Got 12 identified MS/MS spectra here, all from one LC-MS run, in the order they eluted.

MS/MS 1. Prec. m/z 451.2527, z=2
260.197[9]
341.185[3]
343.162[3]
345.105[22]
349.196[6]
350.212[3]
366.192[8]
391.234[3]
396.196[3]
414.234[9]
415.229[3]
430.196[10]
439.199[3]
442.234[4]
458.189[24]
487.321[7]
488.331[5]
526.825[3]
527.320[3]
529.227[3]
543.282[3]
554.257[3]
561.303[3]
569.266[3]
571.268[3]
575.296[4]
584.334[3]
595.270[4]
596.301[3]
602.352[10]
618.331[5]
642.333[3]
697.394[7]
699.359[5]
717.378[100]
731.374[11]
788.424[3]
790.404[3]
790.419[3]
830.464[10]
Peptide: AIDDNILK 99%
Mods: none
Bond coverage: 6 of 7
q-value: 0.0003
Observed mass: 900.491 Da
Fragment annotation: y2 at 260.20 | int. DNI at 343.16 | int. DDN at 345.11 | int. IDDN at 458.19 | y4 at 487.32 | b5 at 529.23 | y5 at 602.35 | y6 at 717.38 | y7 at 830.46

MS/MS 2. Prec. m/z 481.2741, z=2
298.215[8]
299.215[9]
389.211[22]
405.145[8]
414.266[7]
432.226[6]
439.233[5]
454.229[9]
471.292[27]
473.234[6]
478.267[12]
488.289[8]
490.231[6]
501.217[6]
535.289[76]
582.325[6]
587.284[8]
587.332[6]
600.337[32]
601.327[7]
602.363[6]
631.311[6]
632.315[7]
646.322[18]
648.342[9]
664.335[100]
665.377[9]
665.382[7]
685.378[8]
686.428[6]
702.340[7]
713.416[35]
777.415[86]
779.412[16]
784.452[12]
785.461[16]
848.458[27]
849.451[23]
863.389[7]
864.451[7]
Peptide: LALEGAM[Oxidation]IK 99%
Mods: oxidation on M7
Bond coverage: 6 of 8
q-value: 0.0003
Observed mass: 960.534 Da
Fragment annotation: b3 at 298.22 | y7 2+ at 389.21 | int. EGAM[Oxidation] at 405.15 | y5-CH4SO at 471.29 | y4 at 478.27 | y5 at 535.29 | y6-CH4SO at 600.34 | y6-H2O at 646.32 | y6 at 664.34 | b7 at 702.34 | y7-CH4SO at 713.42 | y7 at 777.42 | y8-CH4SO at 784.45 | y8 at 848.46

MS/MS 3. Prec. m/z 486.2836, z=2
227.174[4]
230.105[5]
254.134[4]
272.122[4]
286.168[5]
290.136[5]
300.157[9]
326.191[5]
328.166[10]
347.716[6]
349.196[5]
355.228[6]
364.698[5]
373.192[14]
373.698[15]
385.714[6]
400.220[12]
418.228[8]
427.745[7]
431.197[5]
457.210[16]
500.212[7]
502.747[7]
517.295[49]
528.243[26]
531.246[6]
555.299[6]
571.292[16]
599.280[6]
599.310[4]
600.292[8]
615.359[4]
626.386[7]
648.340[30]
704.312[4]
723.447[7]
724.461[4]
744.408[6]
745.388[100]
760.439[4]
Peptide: IIPMVEAAK 99%
Mods: none
Bond coverage: 4 of 8
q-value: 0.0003
Observed mass: 970.553 Da
Fragment annotation: b2 at 227.17 | int. EAA at 272.12 | int. PMV at 328.17 | y4-H2O at 400.22 | y4 at 418.23 | int. MVEA at 431.20 | int. PMVE at 457.21 | y5 at 517.30 | int. PMVEA at 528.24 | int. PMVEAA at 599.28 | y6 at 648.34 | y7 at 745.39

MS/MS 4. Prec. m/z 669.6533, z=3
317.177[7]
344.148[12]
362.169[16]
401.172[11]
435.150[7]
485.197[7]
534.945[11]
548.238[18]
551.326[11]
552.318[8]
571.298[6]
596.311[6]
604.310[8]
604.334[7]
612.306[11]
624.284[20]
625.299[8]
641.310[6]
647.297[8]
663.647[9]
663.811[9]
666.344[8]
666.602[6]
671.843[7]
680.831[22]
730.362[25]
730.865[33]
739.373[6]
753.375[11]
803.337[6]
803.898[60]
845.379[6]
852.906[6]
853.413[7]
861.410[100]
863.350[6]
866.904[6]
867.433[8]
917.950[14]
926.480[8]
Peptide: GDIDFVIHGGDQSDFGVTK 99%
Mods: none
Bond coverage: 9 of 18
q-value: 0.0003
Observed mass: 2005.938 Da
Fragment annotation: int. DID at 344.15 | int. DFV at 362.17 | b4 at 401.17 | b5 at 548.24 | y5 at 551.33 | y17 3+ at 612.31 | y12 2+ at 624.28 | b6 at 647.30 | prec-H2O 3+ at 663.65 | y6 at 666.34 | y13 2+ at 680.83 | y14 2+ at 730.36 | y14 2+ M+1 at 730.87 | y7 at 753.38 | y15 2+ at 803.90 | y16-NH3 2+ at 852.91 | y16-NH3 2+ M+1 at 853.41 | y16 2+ at 861.41 | y17 2+ at 917.95

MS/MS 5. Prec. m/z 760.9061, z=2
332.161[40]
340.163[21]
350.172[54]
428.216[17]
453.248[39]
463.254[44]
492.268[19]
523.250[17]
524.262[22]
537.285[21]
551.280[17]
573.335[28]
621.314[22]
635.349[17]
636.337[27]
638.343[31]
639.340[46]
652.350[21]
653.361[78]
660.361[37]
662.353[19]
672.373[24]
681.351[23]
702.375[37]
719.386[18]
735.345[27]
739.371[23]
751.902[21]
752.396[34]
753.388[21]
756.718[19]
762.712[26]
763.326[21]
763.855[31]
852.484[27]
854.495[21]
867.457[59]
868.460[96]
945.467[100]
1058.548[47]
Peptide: TTFIINEEGVIER 90%
Mods: none
Bond coverage: 5 of 12
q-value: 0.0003
Observed mass: 1519.798 Da
Fragment annotation: b3-H2O at 332.16 | b3 at 350.17 | b4 at 463.25 | y5 at 573.34 | b6-H2O at 672.37 | y6 at 702.38 | prec-H2O 2+ at 751.90 | prec-NH3 2+ at 752.40 | y8 at 945.47 | y9 at 1058.55

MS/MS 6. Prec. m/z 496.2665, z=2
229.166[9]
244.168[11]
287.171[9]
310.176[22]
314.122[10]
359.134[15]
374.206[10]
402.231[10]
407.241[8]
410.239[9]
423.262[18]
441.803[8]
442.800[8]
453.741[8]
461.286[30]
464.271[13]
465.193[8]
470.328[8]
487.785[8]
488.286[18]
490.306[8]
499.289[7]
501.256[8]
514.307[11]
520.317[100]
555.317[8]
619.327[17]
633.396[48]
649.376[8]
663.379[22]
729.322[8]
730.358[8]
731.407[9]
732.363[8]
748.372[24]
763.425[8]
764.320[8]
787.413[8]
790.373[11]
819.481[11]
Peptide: GDWLPIYK 99%
Mods: none
Bond coverage: 5 of 7
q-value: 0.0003
Observed mass: 990.518 Da
Fragment annotation: y2 at 310.18 | b3 at 359.13 | int. PIY at 374.21 | y6 2+ at 410.24 | y3 at 423.26 | y4 at 520.32 | y5 at 633.40 | y6 at 819.48

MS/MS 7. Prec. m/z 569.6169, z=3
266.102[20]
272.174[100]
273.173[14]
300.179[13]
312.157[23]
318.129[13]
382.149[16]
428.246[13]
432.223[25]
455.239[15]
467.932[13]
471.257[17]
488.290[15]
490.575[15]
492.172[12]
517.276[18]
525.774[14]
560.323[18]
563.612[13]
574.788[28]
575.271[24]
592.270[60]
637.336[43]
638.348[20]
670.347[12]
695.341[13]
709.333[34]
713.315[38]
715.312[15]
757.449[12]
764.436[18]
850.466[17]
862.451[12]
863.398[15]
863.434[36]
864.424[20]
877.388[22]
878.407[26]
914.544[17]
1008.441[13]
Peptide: QLWMDGIPEHLDPR 90%
Mods: none
Bond coverage: 5 of 13
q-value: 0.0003
Observed mass: 1705.829 Da
Fragment annotation: y2 at 272.17 | y7 2+ at 432.22 | y9 2+ at 517.28 | prec-H2O 3+ at 563.61 | y10 2+ at 574.79 | int. PEHLD at 592.27 | y5 at 637.34 | b12-H2O 2+ at 709.33 | b6-H2O at 713.32 | y7 at 863.43

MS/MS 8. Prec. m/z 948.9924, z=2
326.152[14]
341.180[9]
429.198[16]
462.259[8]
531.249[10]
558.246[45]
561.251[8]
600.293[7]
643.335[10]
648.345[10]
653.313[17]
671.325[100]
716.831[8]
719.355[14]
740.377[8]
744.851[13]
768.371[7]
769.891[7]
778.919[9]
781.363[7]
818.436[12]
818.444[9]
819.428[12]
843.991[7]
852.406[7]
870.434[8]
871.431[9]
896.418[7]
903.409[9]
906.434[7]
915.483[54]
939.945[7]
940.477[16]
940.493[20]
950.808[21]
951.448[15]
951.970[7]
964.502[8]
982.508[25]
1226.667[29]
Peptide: IEADELPTIPVGDSEALK 90%
Mods: none
Bond coverage: 7 of 17
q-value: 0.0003
Observed mass: 1895.970 Da
Fragment annotation: b4 at 429.20 | b5 at 558.25 | a6 at 643.34 | b6-H2O at 653.31 | b6 at 671.33 | y7 at 719.36 | b7 at 768.37 | y8 at 818.44 | y16-NH3 2+ at 819.43 | y9 at 915.48 | prec-NH3 2+ at 940.48 | b9-H2O at 964.50 | b9 at 982.51 | y12 at 1226.67

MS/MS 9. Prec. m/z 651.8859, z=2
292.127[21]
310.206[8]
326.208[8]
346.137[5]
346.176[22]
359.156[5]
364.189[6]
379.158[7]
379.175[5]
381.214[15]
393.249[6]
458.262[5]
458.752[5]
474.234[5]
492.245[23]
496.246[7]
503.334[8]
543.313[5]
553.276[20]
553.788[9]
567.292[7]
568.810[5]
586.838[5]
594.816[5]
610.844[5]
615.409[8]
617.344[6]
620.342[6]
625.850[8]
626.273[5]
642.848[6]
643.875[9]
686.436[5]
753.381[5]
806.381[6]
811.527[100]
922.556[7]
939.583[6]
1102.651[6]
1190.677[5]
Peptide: LSYQPVILLEK 90%
Mods: none
Bond coverage: 4 of 10
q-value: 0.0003
Observed mass: 1301.757 Da
Fragment annotation: int. YQ at 292.13 | b3-H2O at 346.18 | b3 at 364.19 | int. SYQ at 379.16 | b4-H2O at 474.23 | b4 at 492.25 | y9-NH3 2+ at 543.31 | y10-NH3 2+ at 586.84 | y5 at 615.41 | y7 at 811.53 | y8-NH3 at 922.56 | y8 at 939.58 | y9 at 1102.65

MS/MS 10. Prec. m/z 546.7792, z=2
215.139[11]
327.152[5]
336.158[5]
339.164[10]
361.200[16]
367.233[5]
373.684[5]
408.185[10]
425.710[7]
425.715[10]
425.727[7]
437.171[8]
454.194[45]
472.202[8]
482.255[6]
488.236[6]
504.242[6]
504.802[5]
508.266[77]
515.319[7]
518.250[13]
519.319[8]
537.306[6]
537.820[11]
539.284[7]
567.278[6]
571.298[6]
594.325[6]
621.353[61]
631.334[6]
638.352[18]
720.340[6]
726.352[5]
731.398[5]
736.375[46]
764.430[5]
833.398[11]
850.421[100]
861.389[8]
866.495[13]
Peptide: EINDLFWR 99%
Mods: none
Bond coverage: 6 of 7
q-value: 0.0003
Observed mass: 1091.544 Da
Fragment annotation: a2 at 215.14 | b3-H2O at 339.16 | y2 at 361.20 | y6 2+ at 425.72 | b4-H2O at 454.19 | b4 at 472.20 | y7 2+ at 482.26 | y3 at 508.27 | b5-H2O at 567.28 | y4 at 621.35 | y5 at 736.38 | y6-NH3 at 833.40 | y6 at 850.42

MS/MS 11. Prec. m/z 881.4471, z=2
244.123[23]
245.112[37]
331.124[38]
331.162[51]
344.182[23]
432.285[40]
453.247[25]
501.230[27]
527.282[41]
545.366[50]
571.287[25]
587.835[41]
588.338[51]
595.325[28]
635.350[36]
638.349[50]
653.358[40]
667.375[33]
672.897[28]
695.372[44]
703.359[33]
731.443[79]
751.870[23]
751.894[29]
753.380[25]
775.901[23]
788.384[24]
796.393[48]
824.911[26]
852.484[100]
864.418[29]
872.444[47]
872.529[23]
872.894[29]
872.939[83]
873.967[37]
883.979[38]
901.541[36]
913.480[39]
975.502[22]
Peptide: IGSQDMNDAVWLTLAK 90%
Mods: none
Bond coverage: 7 of 15
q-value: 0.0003
Observed mass: 1760.880 Da
Fragment annotation: int. SQD at 331.12 | y4 at 432.29 | b5 at 501.23 | y5 at 545.37 | y6 at 731.44 | y14 2+ at 796.39 | y15 2+ at 824.91 | prec-H2O 2+ at 872.44 | prec-NH3 2+ at 872.94 | y8 at 901.54

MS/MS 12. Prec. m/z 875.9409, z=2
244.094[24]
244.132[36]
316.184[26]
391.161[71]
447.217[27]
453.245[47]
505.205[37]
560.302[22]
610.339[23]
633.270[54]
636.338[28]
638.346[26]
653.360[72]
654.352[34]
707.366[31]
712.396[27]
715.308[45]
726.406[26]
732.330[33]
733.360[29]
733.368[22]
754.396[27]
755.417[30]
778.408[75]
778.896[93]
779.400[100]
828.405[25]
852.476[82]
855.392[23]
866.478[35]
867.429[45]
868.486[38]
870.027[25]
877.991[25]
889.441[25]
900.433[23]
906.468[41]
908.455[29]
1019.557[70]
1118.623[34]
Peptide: NEFNGAVIQAFLDQGK 99%
Mods: none
Bond coverage: 10 of 15
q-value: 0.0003
Observed mass: 1749.867 Da
Fragment annotation: b2 at 244.09 | b3 at 391.16 | y4 at 447.22 | b4 at 505.21 | y5 at 560.30 | b6 at 633.27 | y6 at 707.37 | b7-NH3 at 715.31 | b7 at 732.33 | y14 2+ at 754.40 | y7 at 778.41 | b8-NH3 at 828.41 | prec-NH3 2+ at 867.43 | y8-NH3 at 889.44 | y8 at 906.47 | y9 at 1019.56 | y10 at 1118.62

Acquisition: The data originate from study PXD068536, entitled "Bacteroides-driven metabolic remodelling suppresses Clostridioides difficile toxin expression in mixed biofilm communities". Sample from Phocaeicola dorei CL02T00C15. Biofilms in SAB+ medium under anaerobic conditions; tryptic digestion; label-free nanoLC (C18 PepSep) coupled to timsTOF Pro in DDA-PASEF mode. Experimental condition: strain: CL02T00C15; medium: SAB+ broth. Proteins were cut into peptides with trypsin. Acquisition instrument: timsTOF Pro.